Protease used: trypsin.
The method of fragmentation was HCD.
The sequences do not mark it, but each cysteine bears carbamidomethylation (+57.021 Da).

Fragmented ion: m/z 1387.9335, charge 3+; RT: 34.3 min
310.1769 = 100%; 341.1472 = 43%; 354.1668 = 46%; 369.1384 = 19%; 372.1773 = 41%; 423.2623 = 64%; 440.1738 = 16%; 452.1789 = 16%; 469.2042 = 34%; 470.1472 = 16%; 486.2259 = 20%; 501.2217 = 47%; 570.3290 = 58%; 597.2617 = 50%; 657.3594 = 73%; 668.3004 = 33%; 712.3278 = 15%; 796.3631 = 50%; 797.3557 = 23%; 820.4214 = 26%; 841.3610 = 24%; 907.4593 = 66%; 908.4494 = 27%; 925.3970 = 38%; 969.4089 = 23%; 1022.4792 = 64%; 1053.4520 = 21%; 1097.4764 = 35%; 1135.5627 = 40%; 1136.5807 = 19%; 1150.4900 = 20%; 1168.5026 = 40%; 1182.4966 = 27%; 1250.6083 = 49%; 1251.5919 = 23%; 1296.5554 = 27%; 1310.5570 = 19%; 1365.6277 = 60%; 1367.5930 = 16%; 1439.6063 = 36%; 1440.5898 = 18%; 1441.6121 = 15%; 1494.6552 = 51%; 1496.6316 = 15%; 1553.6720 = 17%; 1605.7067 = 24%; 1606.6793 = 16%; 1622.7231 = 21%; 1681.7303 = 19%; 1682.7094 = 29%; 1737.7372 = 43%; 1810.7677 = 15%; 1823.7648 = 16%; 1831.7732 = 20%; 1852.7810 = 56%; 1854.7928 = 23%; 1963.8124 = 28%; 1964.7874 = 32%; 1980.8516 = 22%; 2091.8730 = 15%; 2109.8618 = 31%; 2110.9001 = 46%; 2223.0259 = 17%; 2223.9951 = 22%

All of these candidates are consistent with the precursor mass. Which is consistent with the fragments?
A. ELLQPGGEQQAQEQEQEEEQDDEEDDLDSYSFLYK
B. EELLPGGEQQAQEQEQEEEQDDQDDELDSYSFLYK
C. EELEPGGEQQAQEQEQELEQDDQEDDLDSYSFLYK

Select C (EELEPGGEQQAQEQEQELEQDDQEDDLDSYSFLYK). b and y ions with a match: 12 for A, 16 for B and 27 for C.

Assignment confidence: 0.99
Fragment matches: 310.1769 (y2), 341.1472 (int. EPGG), 354.1668 (b3-H2O), 372.1773 (b3), 423.2623 (y3), 469.2042 (int. PGGEQ), 501.2217 (b4), 570.3290 (y4), 597.2617 (int. PGGEQQ), 657.3594 (y5), 712.3278 (b7), 820.4214 (y6), 841.3610 (b8), 907.4593 (y7), 969.4089 (b9), 1022.4792 (y8), 1097.4764 (b10), 1135.5627 (y9), 1150.4900 (b11-H2O), 1168.5026 (b11), 1250.6083 (y10), 1296.5554 (b12), 1365.6277 (y11), 1494.6552 (y12), 1553.6720 (b14), 1605.7067 (y13-NH3), 1622.7231 (y13), 1682.7094 (b15), 1737.7372 (y14), 1810.7677 (b16), 1852.7810 (y15), 1963.8124 (y16-NH3), 1980.8516 (y16), 2091.8730 (y17-H2O), 2109.8618 (y17)